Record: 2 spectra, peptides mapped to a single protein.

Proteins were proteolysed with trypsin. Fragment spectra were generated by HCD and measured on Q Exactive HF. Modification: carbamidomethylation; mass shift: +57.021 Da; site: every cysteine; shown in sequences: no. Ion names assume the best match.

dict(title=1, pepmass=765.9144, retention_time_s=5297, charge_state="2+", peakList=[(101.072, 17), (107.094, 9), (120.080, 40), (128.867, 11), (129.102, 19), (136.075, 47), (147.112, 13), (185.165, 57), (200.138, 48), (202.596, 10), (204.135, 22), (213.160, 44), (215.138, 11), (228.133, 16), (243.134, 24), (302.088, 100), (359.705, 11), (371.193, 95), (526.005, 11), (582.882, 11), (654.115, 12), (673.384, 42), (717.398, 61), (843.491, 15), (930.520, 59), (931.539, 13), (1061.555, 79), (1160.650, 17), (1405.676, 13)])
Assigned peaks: Q immonium (101.072), y(1)-H2O (129.102), y(1) (147.112), int. QV-CO (200.138), y(2) (204.135), a(2) (215.138), int. QV (228.133), b(2) (243.134), b(3) (371.193), y(7) (673.384), y(9) (843.491), y(10) (930.520), y(11) (1061.555), y(12) (1160.650)
Candidates, best first:
1. IEQVMSGLGIDAIGK (confidence 0.99)

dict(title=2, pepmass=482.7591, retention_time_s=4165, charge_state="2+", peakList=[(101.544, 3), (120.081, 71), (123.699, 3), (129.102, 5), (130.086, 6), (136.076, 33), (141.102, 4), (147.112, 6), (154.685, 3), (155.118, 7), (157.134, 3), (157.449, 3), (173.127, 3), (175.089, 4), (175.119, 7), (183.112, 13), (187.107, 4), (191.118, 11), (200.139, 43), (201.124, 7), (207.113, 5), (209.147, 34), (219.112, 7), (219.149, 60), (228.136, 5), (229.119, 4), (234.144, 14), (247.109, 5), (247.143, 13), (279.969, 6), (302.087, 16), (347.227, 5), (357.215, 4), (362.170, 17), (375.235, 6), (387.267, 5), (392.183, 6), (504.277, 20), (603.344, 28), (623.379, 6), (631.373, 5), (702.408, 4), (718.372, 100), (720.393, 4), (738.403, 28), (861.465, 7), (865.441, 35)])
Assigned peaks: F immonium (120.081), int. SI-CO (173.127), y(1) (175.119), int. SI-H2O (183.112), int. SI (201.124), a(2) (219.149), int. VE (229.119), b(2) (247.143), b(3) (362.170), y(3) (375.235), y(4) (504.277), y(5) (603.344), y(6) (718.372), y(7) (865.441)
Candidates, best first:
1. VFDVESIR (confidence 0.99)

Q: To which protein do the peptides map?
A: ABC transporter ATP-binding protein (BSQ49_00885, A0A3Q8CC01, Liquorilactobacillus hordei).

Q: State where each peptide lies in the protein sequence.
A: IEQVMSGLGIDAIGK (139-153), VFDVESIR (504-511).

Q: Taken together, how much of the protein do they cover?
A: In residues: 23 of 515, or 4%.